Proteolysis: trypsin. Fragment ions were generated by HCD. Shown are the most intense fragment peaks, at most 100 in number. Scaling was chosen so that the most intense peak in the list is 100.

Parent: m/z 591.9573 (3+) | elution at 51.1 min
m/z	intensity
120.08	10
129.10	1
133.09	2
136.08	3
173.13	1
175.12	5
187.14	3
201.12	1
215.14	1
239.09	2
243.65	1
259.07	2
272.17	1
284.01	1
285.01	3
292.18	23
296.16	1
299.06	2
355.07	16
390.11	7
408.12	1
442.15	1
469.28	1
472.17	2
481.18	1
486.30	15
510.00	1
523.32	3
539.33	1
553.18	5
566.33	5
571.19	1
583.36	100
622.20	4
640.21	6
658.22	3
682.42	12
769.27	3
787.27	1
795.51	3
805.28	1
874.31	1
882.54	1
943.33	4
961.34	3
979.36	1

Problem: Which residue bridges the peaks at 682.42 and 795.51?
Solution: Measured gap 113.09 versus residue mass 113.08: a match to leucine or isoleucine (L/I).

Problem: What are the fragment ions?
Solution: 583.36 y5+, 292.18 y5++, 486.30 y4+, 682.42 y6+, 120.08 immonium F, 390.11 b3-H2O+, 640.21 b5-H2O+, 175.12 y1+, 566.33 y5-NH3+, 553.18 b4-H2O+, 658.22 b5+, 136.08 immonium Y, 961.34 b8-H2O+, 187.14 int TI-CO, 795.51 y7+, 259.07 b2-H2O+, 979.36 b8+, 408.12 b3+, 787.27 b6-H2O+, 882.54 y8+, 571.19 b4+, 215.14 int TI, 243.65 y4++, 173.13 int SL-CO, 469.28 y4-NH3+, 874.31 b7-H2O+, 296.16 int PPT, 442.15 int M[Oxidation]MY, 805.28 b6+, 201.12 int SL

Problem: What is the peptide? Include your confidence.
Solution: EM[Oxidation]MYSFSSLVPPTIR
Match probability: 90%
Alternatives: EMM[Oxidation]YSFSSLVPPTIR (prob. 10%)
Too few site-determining ions to place the modification firmly.

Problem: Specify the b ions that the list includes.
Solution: b3, b4, b5, b6 and b8.

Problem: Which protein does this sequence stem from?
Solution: Protocadherin alpha-10 (PCDHA10, Q9Y5I2), residues 275 to 289.